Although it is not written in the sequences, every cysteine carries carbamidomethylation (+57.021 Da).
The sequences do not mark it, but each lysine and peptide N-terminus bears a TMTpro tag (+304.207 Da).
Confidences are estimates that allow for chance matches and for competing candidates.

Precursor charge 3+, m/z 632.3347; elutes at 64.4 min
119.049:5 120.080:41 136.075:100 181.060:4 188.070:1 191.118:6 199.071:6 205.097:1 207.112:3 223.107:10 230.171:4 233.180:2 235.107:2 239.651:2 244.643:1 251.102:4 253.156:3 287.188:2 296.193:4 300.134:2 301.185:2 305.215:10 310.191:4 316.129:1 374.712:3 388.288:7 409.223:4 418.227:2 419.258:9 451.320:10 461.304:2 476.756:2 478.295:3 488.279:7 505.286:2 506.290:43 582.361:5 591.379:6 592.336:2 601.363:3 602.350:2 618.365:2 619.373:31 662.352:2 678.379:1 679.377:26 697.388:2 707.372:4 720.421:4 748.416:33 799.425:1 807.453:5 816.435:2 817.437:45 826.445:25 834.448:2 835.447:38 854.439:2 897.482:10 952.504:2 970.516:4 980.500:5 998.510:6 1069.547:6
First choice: NSLESYAFN(-nh3)MK 75%
Fragment annotation:
136.075	imm. Y
817.437	b5-H2O
506.290	b2
120.080	imm. F
835.447	b5
748.416	b4
619.373	b3
679.377	y3
826.445	y4
897.482	y5
223.107	int SY-CO
305.215	intact tag
451.320	y1
419.258	b1
488.279	b2-H2O
591.379	a3
1069.547	b7
998.510	b6
582.361	y2
980.500	b6-H2O
807.453	a5
251.102	int SY
970.516	a6
720.421	a4
207.112	int YA-CO
601.363	b3-H2O
478.295	a2
662.352	y3-NH3
602.350	b3-NH3
235.107	int YA
316.129	int AFN(-nh3)

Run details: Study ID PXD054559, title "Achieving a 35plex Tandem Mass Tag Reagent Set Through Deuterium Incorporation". The biological source of the sample is Homo sapiens. Experimental condition: material: cells. Digest: trypsin. Fragmented by HCD.